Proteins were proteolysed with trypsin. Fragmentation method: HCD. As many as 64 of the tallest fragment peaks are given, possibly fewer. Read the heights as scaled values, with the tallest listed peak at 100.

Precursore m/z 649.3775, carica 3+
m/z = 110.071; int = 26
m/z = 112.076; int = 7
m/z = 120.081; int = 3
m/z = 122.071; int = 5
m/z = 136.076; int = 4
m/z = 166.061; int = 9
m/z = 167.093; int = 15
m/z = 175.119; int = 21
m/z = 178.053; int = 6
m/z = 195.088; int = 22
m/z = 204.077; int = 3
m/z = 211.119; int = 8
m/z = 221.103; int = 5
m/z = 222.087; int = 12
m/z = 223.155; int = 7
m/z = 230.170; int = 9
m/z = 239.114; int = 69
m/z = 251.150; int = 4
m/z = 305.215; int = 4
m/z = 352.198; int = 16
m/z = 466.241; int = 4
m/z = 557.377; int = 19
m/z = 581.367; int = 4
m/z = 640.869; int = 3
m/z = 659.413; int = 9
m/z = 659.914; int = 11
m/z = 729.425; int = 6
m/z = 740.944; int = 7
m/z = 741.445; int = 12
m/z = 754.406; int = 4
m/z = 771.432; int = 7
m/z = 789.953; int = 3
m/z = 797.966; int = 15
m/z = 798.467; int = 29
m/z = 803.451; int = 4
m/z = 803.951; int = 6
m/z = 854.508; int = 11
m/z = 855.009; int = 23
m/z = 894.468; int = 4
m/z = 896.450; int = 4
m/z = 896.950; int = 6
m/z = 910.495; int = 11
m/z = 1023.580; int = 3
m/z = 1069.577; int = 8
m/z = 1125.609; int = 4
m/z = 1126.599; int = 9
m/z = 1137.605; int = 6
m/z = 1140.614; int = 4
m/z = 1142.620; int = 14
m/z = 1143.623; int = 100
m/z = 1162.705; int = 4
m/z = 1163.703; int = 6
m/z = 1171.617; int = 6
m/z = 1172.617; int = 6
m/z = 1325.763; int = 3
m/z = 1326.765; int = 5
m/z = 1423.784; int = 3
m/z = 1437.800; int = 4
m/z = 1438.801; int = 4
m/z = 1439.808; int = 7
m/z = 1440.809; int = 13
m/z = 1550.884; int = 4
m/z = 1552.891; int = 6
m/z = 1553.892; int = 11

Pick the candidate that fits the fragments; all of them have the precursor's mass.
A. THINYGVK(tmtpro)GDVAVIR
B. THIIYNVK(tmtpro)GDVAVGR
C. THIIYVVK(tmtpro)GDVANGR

Select A (THINYGVK(tmtpro)GDVAVIR).

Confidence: very high, 99%
Fragment annotation:
* 110.071 = H immonium
* 136.076 = Y immonium
* 175.119 = y(1)+
* 211.119 = a(2)+
* 221.103 = b(2)-H2O+
* 239.114 = b(2)+
* 305.215 = cleaved tag
* 352.198 = b(3)+
* 466.241 = b(4)+
* 557.377 = y(5)+
* 581.367 = y(8)++
* 659.413 = y(10)++
* 659.914 = y(10)++ iso1
* 729.425 = y(7)+
* 740.944 = y(11)++
* 741.445 = y(11)++ iso1
* 797.966 = y(12)++
* 854.508 = y(13)++
* 855.009 = y(13)++ iso1